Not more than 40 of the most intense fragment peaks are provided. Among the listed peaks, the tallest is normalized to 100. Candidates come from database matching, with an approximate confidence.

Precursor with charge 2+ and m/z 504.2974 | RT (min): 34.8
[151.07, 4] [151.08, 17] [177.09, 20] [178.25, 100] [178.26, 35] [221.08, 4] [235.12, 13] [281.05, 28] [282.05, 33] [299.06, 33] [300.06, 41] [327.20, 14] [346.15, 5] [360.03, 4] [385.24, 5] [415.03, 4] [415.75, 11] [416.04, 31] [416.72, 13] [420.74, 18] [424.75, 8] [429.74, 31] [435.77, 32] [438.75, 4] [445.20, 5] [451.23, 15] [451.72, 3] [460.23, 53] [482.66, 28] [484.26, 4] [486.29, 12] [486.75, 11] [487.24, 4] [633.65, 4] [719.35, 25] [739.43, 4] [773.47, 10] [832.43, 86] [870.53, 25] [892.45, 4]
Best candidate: HPILEKISA 0.90
Modifications: none
Calculated monoisotopic mass: 1006.5811 Da
Precursor mass error: -0.9 ppm
Explained intensity: 12%
Cleavages seen: 3 of 8
Protein match: MutS protein homolog 4 (MSH4, O15457)
Protein's organism: Homo sapiens
Stretches of unproven order: I3-I7, S8-A9
Peaks accounted for:
[151.07, 4](unassigned) [151.08, 17](unassigned) [177.09, 20](y2) [178.25, 100](unassigned) [178.26, 35](unassigned) [221.08, 4](unassigned) [235.12, 13](b2) [281.05, 28](unassigned) [282.05, 33](unassigned) [299.06, 33](unassigned) [300.06, 41](unassigned) [327.20, 14](unassigned) [346.15, 5](unassigned) [360.03, 4](unassigned) [385.24, 5](unassigned) [415.03, 4](unassigned) [415.75, 11](unassigned) [416.04, 31](unassigned) [416.72, 13](unassigned) [420.74, 18](unassigned) [424.75, 8](unassigned) [429.74, 31](unassigned) [435.77, 32](y8++) [438.75, 4](unassigned) [445.20, 5](unassigned) [451.23, 15](unassigned) [451.72, 3](unassigned) [460.23, 53](unassigned) [482.66, 28](unassigned) [484.26, 4](unassigned) [486.29, 12](unassigned) [486.75, 11](unassigned) [487.24, 4](unassigned) [633.65, 4](unassigned) [719.35, 25](unassigned) [739.43, 4](unassigned) [773.47, 10](y7) [832.43, 86](unassigned) [870.53, 25](y8) [892.45, 4](unassigned)

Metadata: Sample organism: Homo sapiens. Conditions of this sample: material: brain tumor tissue; clinical group: medulloblastoma; extract: HLA class I immunoprecipitation (W6/32). The samples were not digested with a protease. How were the spectra acquired? On Orbitrap Fusion Lumos, using CID.